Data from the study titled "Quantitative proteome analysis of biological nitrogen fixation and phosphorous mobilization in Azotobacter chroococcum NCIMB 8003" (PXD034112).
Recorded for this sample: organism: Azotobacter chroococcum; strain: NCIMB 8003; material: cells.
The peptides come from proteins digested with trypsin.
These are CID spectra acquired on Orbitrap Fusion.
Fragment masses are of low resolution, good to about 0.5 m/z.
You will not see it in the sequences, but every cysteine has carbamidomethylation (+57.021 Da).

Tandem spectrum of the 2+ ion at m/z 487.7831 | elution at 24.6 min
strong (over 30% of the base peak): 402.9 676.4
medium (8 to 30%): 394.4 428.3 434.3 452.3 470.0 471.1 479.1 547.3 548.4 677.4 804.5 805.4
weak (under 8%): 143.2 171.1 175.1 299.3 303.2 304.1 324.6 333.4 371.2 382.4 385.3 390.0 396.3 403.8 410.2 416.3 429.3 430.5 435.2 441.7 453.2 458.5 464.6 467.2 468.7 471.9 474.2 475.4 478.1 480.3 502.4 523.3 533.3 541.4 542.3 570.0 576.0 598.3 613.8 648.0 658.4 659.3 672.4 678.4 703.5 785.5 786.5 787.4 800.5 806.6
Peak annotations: 402.9 = y(6)^2, 676.4 = y(5), 479.1 = precursor-H2O^2, 547.3 = y(4), 804.5 = y(6), 677.4 = y(5) M+1, 434.3 = y(3), 428.3 = b(4), 805.4 = y(6) M+1, 452.3 = y(7)^2, 548.4 = y(4) M+1, 541.4 = b(5), 303.2 = y(2), 410.2 = b(4)-H2O, 171.1 = b(2), 672.4 = b(6), 175.1 = y(1), 299.3 = b(3), 786.5 = y(6)-H2O, 429.3 = b(4) M+1, 658.4 = y(5)-H2O, 435.2 = y(3) M+1, 542.3 = b(5) M+1
Top hit: AVKELMQR (almost certain)
Precursor error: +14.1 ppm; Intensity explained: 73%; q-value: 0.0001; Observed mass: 973.552 Da; Stretches of unproven order: none